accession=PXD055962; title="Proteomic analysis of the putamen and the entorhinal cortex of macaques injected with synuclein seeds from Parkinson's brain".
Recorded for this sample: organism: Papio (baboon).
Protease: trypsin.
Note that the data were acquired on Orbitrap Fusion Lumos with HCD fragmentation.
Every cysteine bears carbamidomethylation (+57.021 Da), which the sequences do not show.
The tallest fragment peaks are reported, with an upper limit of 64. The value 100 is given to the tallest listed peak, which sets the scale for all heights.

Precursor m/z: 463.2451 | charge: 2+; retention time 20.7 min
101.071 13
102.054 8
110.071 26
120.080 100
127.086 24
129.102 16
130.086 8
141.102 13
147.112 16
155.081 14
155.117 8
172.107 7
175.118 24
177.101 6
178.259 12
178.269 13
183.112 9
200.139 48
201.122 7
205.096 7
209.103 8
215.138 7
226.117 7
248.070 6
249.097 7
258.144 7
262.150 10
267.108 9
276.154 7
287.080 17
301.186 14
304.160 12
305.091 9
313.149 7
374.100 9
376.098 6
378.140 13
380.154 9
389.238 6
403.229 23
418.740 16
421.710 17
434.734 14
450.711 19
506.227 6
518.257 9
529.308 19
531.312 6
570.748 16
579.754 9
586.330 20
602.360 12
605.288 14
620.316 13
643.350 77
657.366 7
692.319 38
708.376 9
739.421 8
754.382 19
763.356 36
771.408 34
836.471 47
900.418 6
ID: GPQGGPGLSR
Assignment confidence: very high
Other contenders: nothing close
Error: -2.2 ppm; Bonds covered: 7 of 9; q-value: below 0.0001; Source protein: Proline rich transmembrane protein 3 (PRRT3, A0A096MQJ0); Protein positions: 782-791; Observed mass: 924.476 Da
Peak assignments:
m/z 101.071: imm(Q)
m/z 127.086: a2
m/z 155.081: b2
m/z 175.118: y1
m/z 258.144: int GLS
m/z 262.150: y2
m/z 380.154: b5-NH3
m/z 434.734: y9^2+
m/z 529.308: y5
m/z 586.330: y6
m/z 643.350: y7
m/z 754.382: y8-NH3
m/z 771.408: y8
Likely interfering peptide: NIEEHASSDVER, 3+, precursor 462.55. Ions: y2 304.160, y3 403.229, y4 518.257, y5 605.288, y6 692.319, y7 763.356, y8 900.418